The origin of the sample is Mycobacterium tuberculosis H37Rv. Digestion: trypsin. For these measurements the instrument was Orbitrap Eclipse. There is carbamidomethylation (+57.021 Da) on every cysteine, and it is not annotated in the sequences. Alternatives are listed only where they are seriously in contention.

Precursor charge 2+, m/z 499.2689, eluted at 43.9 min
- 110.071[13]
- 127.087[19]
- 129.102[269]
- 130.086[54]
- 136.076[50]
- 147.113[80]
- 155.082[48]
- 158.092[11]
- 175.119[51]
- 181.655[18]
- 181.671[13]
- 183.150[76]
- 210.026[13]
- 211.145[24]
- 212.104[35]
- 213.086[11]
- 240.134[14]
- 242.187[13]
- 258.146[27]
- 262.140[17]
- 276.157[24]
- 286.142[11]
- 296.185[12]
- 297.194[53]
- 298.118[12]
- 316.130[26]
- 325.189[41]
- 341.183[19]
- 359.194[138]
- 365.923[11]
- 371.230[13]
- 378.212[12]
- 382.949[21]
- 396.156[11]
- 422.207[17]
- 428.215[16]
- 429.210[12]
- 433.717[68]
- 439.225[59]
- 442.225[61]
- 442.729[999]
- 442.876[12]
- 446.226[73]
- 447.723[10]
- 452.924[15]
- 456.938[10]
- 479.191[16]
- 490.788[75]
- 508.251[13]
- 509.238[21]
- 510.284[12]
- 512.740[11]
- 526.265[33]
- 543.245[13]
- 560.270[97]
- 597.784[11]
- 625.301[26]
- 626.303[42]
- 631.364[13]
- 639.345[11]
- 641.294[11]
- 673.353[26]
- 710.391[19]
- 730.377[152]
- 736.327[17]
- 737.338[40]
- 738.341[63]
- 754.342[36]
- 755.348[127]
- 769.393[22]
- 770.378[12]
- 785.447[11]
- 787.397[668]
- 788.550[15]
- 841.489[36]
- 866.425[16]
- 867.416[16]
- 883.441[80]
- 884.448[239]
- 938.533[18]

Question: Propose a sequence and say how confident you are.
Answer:
#1 LPGGINSPDK (99%)

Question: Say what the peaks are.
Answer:
internal-PG-CO	127.087
y1-H2O+	129.102
y1-NH3+	130.086
y1+	147.113
internal-PG	155.082
a2+	183.150
b2+	211.145
internal-PGG	212.104
internal-PD	213.086
y2+	262.140
a4+	297.194
b4+	325.189
y3-H2O+	341.183
y3+	359.194
y4-H2O+	428.215
y9++	442.729
y4+	446.226
internal-PGGINS	526.265
y5-NH3+	543.245
y5+	560.270
b7+	639.345
y6+	673.353
y7+	730.377
y8-H2O+	769.393
y8+	787.397
y9-NH3+	867.416
y9+	884.448

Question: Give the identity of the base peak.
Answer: The peak at m/z 442.729 is assigned to y9++, which represents the last 9 residues (PGGINSPDK), charge 2+.

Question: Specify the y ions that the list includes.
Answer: y1, y2, y3, y4, y5, y6, y7, y8 and y9.

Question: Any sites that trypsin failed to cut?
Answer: No missed sites.

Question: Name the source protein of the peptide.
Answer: Probable multifunctional mycocerosic acid synthase membrane-associated Mas (mas, I6Y231), residues 17 to 26.